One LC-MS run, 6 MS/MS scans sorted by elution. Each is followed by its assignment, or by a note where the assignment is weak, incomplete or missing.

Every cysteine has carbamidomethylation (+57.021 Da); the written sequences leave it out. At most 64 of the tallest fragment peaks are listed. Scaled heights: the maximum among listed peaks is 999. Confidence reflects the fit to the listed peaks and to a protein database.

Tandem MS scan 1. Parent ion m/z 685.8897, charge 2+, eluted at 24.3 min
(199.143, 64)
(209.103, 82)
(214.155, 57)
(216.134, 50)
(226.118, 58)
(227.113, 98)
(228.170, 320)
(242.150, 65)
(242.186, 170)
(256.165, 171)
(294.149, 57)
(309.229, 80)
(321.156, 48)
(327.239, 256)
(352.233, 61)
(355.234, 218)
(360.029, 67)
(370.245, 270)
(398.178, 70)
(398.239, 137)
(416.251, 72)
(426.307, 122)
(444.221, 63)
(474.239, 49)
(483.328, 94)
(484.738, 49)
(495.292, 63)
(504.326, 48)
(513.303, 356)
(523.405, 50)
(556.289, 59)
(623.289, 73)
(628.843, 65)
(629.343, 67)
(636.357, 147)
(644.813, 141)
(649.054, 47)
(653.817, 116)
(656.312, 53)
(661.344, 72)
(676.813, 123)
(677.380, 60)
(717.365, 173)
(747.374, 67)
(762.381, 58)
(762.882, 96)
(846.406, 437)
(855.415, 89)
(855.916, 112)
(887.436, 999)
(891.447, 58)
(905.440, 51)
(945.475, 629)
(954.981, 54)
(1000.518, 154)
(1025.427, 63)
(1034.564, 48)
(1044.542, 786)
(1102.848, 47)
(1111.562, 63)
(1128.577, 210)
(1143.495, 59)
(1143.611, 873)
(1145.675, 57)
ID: VKVVVEQNSNVR, 95%
Precursor mass error: -2.1 ppm; Order not shown by the fragments: Q7-R12
Peak identities: y10 = 1143.61 | y9 = 1044.54 | y8 = 945.48 | y7 = 846.41 | b2 = 228.17 | b3 = 327.24 | y6 = 717.37 | y11(2+) = 636.36 | b4 = 426.31 | b3-18 = 309.23 | VV internal = 199.14 | p-17(2+) = 677.38

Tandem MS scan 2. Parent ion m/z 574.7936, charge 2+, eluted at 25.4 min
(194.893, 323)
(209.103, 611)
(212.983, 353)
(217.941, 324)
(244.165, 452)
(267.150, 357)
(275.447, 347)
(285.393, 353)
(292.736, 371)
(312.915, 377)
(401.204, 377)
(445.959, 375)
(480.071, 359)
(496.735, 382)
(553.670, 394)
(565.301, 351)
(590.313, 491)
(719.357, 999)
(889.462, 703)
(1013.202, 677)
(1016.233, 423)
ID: GTTGLEGGVTEK, 90%
Precursor mass error: +0.5 ppm; Order not shown by the fragments: G1-T3, G4-L5, G7-K12
Peak identities: y7 = 719.36 | y9 = 889.46 | y6 = 590.31 | TGLE internal = 401.20

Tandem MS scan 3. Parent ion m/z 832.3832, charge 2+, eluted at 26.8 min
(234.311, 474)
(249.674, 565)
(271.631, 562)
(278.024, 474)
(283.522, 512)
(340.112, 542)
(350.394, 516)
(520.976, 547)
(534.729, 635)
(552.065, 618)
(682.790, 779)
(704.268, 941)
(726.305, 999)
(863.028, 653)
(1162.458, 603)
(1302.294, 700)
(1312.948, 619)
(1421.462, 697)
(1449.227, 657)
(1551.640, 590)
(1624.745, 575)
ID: no reliable match

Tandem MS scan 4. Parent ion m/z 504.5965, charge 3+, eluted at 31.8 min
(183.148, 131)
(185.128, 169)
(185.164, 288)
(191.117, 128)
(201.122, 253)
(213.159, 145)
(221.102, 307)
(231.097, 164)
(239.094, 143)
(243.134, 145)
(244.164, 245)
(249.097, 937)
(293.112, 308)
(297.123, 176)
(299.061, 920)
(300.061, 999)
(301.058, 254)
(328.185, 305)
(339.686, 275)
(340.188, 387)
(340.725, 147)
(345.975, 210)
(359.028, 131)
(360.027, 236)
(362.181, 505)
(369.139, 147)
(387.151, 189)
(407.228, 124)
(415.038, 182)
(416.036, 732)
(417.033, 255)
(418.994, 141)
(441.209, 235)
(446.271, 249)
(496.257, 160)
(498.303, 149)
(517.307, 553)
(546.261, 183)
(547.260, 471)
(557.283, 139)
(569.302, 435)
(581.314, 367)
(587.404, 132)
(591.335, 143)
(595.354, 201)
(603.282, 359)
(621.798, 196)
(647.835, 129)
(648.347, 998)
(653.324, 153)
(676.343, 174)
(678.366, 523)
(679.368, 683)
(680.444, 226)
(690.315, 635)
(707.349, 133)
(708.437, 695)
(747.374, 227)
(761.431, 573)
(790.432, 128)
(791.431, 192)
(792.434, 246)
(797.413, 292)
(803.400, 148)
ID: unknown

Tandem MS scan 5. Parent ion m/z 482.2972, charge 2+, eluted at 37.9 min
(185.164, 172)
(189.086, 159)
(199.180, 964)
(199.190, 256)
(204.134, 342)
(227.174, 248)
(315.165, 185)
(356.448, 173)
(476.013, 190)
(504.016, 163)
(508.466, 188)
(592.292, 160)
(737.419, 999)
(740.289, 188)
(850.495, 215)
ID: ILVFLSSGK, 65%
Peak identities: y7 = 737.42 | a2 = 199.18 | y2 = 204.13 | b2 = 227.17 | y8 = 850.50

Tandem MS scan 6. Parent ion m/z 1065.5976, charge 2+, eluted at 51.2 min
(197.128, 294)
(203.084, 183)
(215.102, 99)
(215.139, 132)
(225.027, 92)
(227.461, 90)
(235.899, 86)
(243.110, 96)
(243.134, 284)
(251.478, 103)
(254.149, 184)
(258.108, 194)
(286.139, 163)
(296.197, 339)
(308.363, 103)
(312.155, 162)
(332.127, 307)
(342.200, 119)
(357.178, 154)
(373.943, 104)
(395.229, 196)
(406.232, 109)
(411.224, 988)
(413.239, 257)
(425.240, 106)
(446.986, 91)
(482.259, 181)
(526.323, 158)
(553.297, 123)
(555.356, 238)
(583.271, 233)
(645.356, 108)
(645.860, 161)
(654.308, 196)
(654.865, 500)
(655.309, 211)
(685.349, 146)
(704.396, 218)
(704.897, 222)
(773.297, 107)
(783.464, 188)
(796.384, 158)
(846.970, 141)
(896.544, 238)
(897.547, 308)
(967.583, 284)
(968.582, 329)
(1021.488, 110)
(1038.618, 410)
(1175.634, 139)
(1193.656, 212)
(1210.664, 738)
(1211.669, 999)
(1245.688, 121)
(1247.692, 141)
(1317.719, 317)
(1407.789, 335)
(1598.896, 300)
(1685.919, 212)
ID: unassigned

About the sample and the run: Organism: Thermochaetoides thermophila. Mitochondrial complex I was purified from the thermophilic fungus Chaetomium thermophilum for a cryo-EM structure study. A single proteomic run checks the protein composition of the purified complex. Purified complex I reduced with TCEP, alkylated with IAA, digested on S-Trap, C18 desalted; nanoLC on 50 cm C18 column, 45 min gradient, Orbitrap Fusion Lumos data-dependent HCD. Sample details: material: purified mitochondrial complex I. The peptides come from proteins digested with trypsin. The measurements used Orbitrap Fusion Lumos as the mass spectrometer and HCD for fragmentation.